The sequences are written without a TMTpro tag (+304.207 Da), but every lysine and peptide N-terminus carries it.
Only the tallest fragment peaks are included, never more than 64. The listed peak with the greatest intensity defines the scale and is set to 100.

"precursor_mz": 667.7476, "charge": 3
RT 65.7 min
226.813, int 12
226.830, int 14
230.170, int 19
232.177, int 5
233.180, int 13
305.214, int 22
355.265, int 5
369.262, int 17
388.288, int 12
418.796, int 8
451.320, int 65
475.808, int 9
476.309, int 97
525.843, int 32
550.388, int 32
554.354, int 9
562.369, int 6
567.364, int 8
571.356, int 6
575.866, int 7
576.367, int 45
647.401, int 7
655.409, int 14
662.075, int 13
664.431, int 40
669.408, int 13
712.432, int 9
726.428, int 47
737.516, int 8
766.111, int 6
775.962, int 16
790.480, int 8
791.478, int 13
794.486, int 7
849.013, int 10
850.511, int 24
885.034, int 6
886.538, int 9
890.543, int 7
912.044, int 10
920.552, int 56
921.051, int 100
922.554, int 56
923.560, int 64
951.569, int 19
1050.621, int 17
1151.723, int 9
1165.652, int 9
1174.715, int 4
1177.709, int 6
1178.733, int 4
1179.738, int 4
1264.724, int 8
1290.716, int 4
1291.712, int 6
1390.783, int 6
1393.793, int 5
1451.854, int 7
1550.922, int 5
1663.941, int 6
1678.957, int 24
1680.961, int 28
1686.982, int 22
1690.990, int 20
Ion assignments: 451.320 [y1+ +K]; 550.388 [y2+ +V]; 664.431 [y3+ +N]; 850.511 [y4+ +W]; 1050.621 [y6+ +VT]; 1165.652 [y7+ +D]; 1264.724 [y8+ +V]; 737.516 [b1+ +K]; 369.262 [b1++]; 418.796 [b2++ +V]; 476.309 [b3++ +D]; 525.843 [b4++ +V]; 1151.723 [b5+ +T]; 576.367 [b5++]; 669.408 [b6++ +W]; 1451.854 [b7+ +N]; 726.428 [b7++]; 1550.922 [b8+ +V]; 775.962 [b8++]; 647.401 [y3-NH3+]; 567.364 [b5-H2O++]; 662.075 [parent-NH3+++]; 305.214 [intact tag]
Call: KVDVTWNVK
Conf.: 99%
Elemental formula: C74[13C]21H156N16[15N]6O23 | Intensity explained: 46% | Cleavages seen: 8 of 8 | Measured neutral mass: 2000.221 Da | Order taken from the database: none

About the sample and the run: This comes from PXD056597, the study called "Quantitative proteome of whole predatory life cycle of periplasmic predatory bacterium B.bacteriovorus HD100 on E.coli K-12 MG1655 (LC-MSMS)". Organism(s): Bdellovibrio bacteriovorus HD100. Conditions of this sample: strain: HD100 and K-12 MG1655; material: cell pellet; genotype: wild type; medium: Ca/HEPES buffer. Protease: trypsin. Mass spectrometer: Orbitrap Fusion Lumos.